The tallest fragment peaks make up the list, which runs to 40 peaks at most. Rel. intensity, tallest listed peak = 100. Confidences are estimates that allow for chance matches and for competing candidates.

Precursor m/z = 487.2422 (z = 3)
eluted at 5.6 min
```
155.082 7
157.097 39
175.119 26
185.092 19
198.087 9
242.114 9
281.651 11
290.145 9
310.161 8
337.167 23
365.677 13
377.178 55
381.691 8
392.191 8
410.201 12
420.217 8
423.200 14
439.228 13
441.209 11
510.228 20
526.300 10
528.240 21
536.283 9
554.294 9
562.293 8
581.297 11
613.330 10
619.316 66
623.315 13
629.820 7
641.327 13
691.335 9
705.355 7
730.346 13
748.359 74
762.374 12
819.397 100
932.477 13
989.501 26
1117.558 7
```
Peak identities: 175.119: y1 | 290.145: y2 | 377.178: y3 | 619.316: y4 | 310.161: y4 2+ | 748.359: y5 | 819.397: y6 | 410.201: y6 2+ | 932.477: y7 | 989.501: y8 | 1117.558: y10 | 185.092: b2 | 242.114: b3 | 528.240: b7 | 641.327: b8 | 730.346: y5-H2O | 365.677: y5-H2O 2+ | 510.228: b7-H2O | 623.315: b8-H2O | 157.097: a2 | 613.330: a8 | 155.082: internal-PG | 441.209: internal-PGTGAG
Proposed peptide: SPGTGAGLAEK[+114.0429]SDR 99%
Elemental formula: C58H98N20O24 | Error: -1.0 ppm | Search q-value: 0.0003 | Organism: Mus musculus | Residues the ladder does not order: S1-P2, G5-A6

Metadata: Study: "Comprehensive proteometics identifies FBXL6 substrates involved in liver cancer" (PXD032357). Sample from Mus musculus. The proteins had been digested by trypsin. Instrument = Orbitrap Fusion; fragmentation = HCD.